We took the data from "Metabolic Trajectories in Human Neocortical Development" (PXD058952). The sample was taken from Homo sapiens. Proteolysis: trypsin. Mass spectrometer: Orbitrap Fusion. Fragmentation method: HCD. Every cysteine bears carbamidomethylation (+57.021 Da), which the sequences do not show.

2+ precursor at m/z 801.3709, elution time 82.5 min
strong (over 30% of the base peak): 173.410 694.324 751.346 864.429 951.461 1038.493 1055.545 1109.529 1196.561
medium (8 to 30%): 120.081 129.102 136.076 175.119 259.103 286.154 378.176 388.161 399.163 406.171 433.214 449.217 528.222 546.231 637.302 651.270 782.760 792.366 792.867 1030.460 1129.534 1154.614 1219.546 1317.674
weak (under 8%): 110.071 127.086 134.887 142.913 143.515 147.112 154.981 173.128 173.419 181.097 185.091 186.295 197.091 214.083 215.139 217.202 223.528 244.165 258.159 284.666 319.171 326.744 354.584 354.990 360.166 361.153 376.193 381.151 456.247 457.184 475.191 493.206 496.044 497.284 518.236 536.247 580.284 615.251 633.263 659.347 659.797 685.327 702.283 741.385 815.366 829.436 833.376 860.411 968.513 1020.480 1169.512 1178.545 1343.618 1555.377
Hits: {"SGGGFSASSLGGGFGGGSR": "99%"}
Calculated monoisotopic mass: 1600.7230 Da
Mass error: +2.7 ppm
Intensity explained: 62%
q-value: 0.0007
Source protein: Keratin, type I cytoskeletal 9 (KRT9, P35527)
Residues: 77-95
Species: Homo sapiens
Neutral mass: 1600.727 Da
Identified fragments:
* 1038.493 = y12
* 751.346 = y9
* 1196.561 = y14
* 951.461 = y11
* 1109.529 = y13
* 864.429 = y10
* 694.324 = y8
* 378.176 = a5
* 406.171 = b5
* 433.214 = y5
* 792.867 = precursor-H2O^2 isotope
* 120.081 = imm. F
* 259.103 = b4
* 792.366 = precursor-H2O^2
* 546.231 = b7-H2O
* 388.161 = b5-H2O
* 637.302 = y7
* 175.119 = y1
* 651.270 = b8
* 580.284 = y6
* 833.376 = b10-H2O
* 475.191 = b6-H2O
* 1343.618 = y15
* 493.206 = b6
* 1020.480 = y12-H2O
* 376.193 = y4
* 1169.512 = b14
* 633.263 = b8-H2O
* 1178.545 = y14-H2O
* 319.171 = y3